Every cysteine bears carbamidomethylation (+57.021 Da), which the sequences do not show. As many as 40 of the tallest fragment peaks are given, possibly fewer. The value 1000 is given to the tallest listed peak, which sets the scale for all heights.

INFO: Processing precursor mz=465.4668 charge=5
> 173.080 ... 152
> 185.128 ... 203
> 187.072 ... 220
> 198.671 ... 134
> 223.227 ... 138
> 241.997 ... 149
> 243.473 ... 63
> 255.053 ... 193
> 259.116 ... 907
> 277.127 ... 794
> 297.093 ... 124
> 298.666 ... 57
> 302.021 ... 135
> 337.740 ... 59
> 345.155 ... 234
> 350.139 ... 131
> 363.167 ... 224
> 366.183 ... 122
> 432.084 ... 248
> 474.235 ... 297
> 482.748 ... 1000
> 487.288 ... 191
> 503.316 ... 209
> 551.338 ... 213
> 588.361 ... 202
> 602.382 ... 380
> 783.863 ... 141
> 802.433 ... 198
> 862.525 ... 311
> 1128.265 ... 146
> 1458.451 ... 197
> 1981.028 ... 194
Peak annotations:
- y4, 503.316
- y5, 602.382
- y7, 862.525
- y10^2, 588.361
- y14^2, 802.433
- b8^2, 482.748
- y8-H2O^2, 487.288
- b8-NH3^2, 474.235
Peptide candidates: {"KLLHPMDEIAAIEFLVDKLK": 0.90}
PTMs: none | Chemical formula: C108H179N25O29S | Calculated mass: 2322.3021 Da | Bonds covered: 6 of 19 | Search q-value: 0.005 | Protein's organism: Pseudomonas putida | Observed mass: 2322.298 Da | Order taken from the database: K1-M6, D7-E8, I9-A10, A11-E13, F14-L15, D17-K20

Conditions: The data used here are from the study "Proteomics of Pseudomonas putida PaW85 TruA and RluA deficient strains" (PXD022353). Sample species: Pseudomonas putida KT2440. Conditions of this sample: strain: PaW85 (KT2440 isogenic); material: whole cells; genotype: rluA deletion; medium: M9 glucose + casamino acids; time: mid-log phase. The digesting enzyme was trypsin. The measurements were made on LTQ Orbitrap XL.